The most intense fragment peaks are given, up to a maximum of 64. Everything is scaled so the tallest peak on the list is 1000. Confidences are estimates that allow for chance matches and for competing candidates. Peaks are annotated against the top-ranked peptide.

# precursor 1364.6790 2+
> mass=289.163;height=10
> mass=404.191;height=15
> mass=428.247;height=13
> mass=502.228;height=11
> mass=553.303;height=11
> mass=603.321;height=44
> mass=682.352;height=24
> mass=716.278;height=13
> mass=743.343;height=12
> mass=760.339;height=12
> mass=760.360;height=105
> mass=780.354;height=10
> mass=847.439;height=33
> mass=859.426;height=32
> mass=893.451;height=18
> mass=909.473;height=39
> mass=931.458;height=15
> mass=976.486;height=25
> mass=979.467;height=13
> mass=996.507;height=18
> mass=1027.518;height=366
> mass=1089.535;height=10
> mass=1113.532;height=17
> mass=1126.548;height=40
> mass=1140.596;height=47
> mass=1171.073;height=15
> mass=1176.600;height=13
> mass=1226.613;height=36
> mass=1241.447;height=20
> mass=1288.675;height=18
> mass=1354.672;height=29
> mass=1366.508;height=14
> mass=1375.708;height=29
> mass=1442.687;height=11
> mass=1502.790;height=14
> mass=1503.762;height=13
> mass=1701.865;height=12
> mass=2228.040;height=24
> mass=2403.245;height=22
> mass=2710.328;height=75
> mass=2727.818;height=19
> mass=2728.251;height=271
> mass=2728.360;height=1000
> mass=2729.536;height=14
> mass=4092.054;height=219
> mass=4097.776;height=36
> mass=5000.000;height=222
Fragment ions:
y2 +NR: 289.163
y3 +D: 404.191
y6 +NLE: 760.360
y7 +V: 859.426
y9 +PA: 1027.518
y10 +I: 1140.596
b4: 553.303
b5 +E: 682.352
b7 +NL: 909.473
b8 +S: 996.507
b10 +MV: 1226.613
b11 +Q: 1354.672
b14 +SFI: 1701.865
p: 2728.360
Assignment: YYLLENLSMVQSFIPAVNLEDNR [strong, 90%]
Chemical formula: C123H190N30O38S
Calculated monoisotopic mass: 2727.3578 Da
Mass error: -5.3 ppm
Share of listed intensity explained: 57%
Bonds covered: 12 of 22
Observed mass: 2727.343 Da

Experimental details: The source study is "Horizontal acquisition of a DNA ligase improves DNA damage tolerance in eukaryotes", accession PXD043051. The material is from Adineta vaga. Sample details: material: whole animal soluble protein extract. The proteins underwent trypsin digestion. Instrument: timsTOF Pro.